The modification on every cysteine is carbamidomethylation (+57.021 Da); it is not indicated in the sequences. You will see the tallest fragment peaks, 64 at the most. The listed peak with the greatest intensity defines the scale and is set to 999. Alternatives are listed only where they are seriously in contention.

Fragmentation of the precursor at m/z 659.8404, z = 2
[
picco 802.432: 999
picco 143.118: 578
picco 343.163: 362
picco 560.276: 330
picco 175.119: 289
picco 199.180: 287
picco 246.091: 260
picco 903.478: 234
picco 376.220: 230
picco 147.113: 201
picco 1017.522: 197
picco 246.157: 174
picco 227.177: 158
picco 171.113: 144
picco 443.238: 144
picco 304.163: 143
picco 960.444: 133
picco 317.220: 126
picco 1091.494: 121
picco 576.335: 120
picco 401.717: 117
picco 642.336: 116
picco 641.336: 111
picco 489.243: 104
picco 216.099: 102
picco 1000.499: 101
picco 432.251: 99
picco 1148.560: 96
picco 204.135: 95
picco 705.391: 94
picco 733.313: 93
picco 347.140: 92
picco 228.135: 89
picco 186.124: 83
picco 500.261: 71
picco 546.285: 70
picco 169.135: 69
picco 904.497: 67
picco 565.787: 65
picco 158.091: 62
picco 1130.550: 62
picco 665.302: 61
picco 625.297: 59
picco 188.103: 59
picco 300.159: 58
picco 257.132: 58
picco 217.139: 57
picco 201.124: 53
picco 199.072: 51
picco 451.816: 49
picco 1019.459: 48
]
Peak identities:
- 147.113: y1
- 376.220: y3
- 576.335: y5
- 802.432: y7
- 401.717: y7^2+
- 903.478: y8
- 1017.522: y9
- 1148.560: y10
- 171.113: b2
- 443.238: y8-H2O^2+
- 1000.499: y9-NH3
- 500.261: y9-H2O^2+
- 1130.550: y10-H2O
- 565.787: y10-H2O^2+
- 143.118: a2
- 188.103: int. NT-CO
- 201.124: int. SI
- 216.099: int. NT
- 246.091: int. MN
- 347.140: int. MNT
Proposed sequence: GIMNTPESITQK
Posterior probability: 99%
Modified residues: none
Elemental formula: C55H95N15O20S
Precursor mass error: +4.8 ppm
Cleavages seen: 7 of 11
Observed mass: 1317.666 Da
Residues whose order the peaks leave open: G1-I2, P6-E7, S8-I9, T10-Q11

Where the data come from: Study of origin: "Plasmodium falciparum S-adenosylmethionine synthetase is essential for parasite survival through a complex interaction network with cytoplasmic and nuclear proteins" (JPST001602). The sample: organism: Plasmodium falciparum; strain: NF54; extract: streptavidin pull-down of biotinylated proteins; method: nanoLC-MS/MS Orbitrap Exploris 480 DDA positive mode. Digested with trypsin. Frag. method: HCD.